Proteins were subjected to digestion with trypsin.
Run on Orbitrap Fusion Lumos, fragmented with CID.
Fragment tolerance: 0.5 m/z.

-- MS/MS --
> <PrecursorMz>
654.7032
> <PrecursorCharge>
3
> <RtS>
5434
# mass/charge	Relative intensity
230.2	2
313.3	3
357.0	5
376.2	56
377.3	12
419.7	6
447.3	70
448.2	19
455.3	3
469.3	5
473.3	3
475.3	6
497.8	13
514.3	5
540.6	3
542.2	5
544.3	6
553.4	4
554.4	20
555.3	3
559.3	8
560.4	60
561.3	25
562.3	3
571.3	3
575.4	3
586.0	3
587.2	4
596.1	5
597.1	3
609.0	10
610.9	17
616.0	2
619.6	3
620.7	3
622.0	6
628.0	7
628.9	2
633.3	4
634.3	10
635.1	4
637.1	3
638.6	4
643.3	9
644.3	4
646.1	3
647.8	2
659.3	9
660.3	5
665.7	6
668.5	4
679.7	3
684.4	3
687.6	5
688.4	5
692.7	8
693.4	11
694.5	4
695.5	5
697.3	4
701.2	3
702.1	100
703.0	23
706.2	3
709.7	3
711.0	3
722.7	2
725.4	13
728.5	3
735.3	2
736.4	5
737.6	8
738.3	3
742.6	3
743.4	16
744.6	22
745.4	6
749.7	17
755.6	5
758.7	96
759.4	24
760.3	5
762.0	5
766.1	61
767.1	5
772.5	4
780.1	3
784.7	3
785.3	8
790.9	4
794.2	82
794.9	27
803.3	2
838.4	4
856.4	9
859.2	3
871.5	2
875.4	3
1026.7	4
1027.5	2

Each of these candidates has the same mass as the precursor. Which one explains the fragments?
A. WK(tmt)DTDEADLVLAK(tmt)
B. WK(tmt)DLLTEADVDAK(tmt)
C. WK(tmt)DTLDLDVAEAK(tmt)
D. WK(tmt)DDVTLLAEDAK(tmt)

WK(tmt)DTDEADLVLAK(tmt), labeled A. b and y ions matched to peaks: 13 for A, 11 for B, 11 for C and 11 for D.

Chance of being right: 99%
Labelled peaks: 376.2 is y_1; 377.3 is y_1 13C; 447.3 is y_2; 448.2 is y_2 13C; 560.4 is y_3; 561.3 is y_3 13C; 643.3 is b_9-H2O^2 or y_10-H2O^2; 659.3 is b_3; 660.3 is b_3 13C; 702.1 is b_10^2; 743.4 is b_4-NH3; 758.7 is b_11^2; 772.5 is y_5; 785.3 is b_12-NH3^2 or b_12-H2O^2; 794.2 is b_12^2; 875.4 is b_5